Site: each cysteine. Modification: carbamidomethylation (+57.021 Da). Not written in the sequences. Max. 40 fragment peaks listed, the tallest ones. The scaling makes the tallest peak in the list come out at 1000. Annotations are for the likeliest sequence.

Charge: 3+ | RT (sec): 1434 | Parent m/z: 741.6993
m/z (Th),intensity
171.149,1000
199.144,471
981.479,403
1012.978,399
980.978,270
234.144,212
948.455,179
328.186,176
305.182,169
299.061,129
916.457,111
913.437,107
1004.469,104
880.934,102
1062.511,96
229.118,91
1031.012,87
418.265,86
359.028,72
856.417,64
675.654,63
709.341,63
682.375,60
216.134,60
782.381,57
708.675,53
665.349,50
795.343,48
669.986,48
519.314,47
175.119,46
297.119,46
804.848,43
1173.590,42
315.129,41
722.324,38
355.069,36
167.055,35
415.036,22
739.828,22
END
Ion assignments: 234.144 y2, 305.182 y3, 418.265 y4, 519.314 y5, 682.375 y6, 1173.590 y10, 665.349 y11²⁺, 782.381 y13²⁺, 948.455 y16²⁺, 1012.978 y17²⁺, 675.654 y17³⁺, 1062.511 y18²⁺, 708.675 y18³⁺, 199.144 b2, 328.186 b3, 216.134 y2-H2O, 916.457 y16-CH4SO²⁺, 980.978 y17-CH4SO²⁺, 1004.469 y17-NH3²⁺, 171.149 a2, 229.118 int. VE, 297.119 int. EAN-H2O, 315.129 int. EAN, 981.479 y17-CH4SO²⁺ 13C
Match: VVEANFM[+15.9949]SRPHQEYTLASK (confidence 0.99)
Precursor mass error: -1.3 ppm; Explained intensity: 82%; Backbone bonds with an ion: 11 of 18; Order not shown by the fragments: A4-F6, M7-S8, P10-E13, S18-K19

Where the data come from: Sample species: Capra hircus. Conditions of this sample: material: rumen fluid. The peptides come from proteins digested with trypsin. Source instrument: Q Exactive HF.